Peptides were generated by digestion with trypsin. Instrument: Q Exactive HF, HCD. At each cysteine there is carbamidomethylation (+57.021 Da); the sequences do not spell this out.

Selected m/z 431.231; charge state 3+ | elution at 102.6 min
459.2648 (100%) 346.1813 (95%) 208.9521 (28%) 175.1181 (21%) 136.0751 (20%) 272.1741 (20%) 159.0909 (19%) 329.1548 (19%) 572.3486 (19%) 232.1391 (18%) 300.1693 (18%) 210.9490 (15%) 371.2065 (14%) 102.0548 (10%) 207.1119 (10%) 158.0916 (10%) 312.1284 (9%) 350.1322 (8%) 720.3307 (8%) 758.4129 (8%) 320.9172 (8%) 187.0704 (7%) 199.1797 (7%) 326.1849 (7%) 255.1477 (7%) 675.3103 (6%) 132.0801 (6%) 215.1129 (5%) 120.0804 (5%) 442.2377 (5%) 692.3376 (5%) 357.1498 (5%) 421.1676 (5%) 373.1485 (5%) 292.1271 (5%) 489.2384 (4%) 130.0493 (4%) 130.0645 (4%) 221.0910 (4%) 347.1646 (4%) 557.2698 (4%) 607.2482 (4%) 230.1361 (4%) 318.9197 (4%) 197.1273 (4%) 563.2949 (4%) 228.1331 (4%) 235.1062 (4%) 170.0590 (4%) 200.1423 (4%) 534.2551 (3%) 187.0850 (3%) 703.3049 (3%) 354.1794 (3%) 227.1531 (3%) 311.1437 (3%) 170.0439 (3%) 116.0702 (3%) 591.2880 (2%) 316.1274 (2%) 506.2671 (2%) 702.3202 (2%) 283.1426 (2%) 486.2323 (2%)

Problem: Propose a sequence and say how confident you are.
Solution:
1. WLAYGEIINGR 99%

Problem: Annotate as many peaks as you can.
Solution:
ion	m/z
E immonium	102.0548
Y immonium	136.0751
y1-NH3+	158.0916
W immonium	159.0909
y1+	175.1181
GE internal	187.0704
AY-CO internal	207.1119
y2-NH3+	215.1129
YG internal	221.0910
IN internal	228.1331
y4++	230.1361
y2+	232.1391
AY internal	235.1062
a2+	272.1741
AYG internal	292.1271
b2+	300.1693
y3-NH3+	329.1548
y3+	346.1813
YGE internal	350.1322
b3+	371.2065
AYGE internal	421.1676
y4-NH3+	442.2377
y4+	459.2648
a5+	563.2949
y5+	572.3486
b5+	591.2880
a6+	692.3376
b6-H2O+	702.3202
b6+	720.3307
y7+	758.4129

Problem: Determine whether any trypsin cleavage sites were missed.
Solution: The peptide contains none.

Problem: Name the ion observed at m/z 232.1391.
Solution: You are looking at y2+ at m/z 232.1391, which corresponds to the last 2 residues (GR), charge 1+.